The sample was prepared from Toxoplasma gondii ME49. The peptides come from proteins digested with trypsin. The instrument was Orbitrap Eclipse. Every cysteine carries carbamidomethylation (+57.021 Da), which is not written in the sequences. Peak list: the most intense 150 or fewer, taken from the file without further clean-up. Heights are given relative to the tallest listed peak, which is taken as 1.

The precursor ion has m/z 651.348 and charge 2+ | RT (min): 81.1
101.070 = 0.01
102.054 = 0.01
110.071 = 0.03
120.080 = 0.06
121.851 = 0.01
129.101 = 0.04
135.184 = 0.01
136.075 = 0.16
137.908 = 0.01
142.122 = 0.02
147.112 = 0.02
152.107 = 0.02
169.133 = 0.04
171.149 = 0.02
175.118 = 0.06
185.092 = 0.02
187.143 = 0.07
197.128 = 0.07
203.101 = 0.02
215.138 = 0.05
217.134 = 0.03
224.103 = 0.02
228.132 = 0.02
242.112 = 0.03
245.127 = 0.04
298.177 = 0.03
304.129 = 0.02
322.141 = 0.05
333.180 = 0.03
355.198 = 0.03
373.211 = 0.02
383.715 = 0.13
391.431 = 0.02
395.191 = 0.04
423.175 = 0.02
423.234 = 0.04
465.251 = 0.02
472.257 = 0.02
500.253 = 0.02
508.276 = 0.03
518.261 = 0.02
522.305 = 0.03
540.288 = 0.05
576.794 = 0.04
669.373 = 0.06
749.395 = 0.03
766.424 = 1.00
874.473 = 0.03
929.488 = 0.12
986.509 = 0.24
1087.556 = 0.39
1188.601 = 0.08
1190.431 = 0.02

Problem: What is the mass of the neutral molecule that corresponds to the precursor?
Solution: 1300.681 Da, found by subtracting 1.00728 from the m/z and multiplying the difference by 2.

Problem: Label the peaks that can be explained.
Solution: 766.42 is y6+; 1087.56 is y9+; 986.51 is y8+; 136.08 is imm Y; 383.72 is y6++; 929.49 is y7+; 1188.60 is y10+; 197.13 is b2-H2O+; 187.14 is a2+; 175.12 is y1+; 669.37 is y5+; 120.08 is imm F; 215.14 is b2+; 322.14 is internal TGY; 423.23 is y3+; 245.13 is internal PF; 522.31 is y4+; 749.40 is y6-NH3+; 217.13 is internal PF-CO; 298.18 is b3-H2O+; 355.20 is b4-H2O+; 373.21 is b4+; 518.26 is b5-H2O+; 185.09 is internal TT-H2O; 465.25 is y7++; 304.13 is internal TGY-H2O; 203.10 is internal TT

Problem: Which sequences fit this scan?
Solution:
* LTTGYPFVTFR (near certain, 99%)

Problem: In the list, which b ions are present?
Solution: b2 and b4.

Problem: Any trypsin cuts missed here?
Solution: Zero.

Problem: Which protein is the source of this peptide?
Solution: Transmembrane protein (TGME49_269260, S8EY50), residues 398 to 408.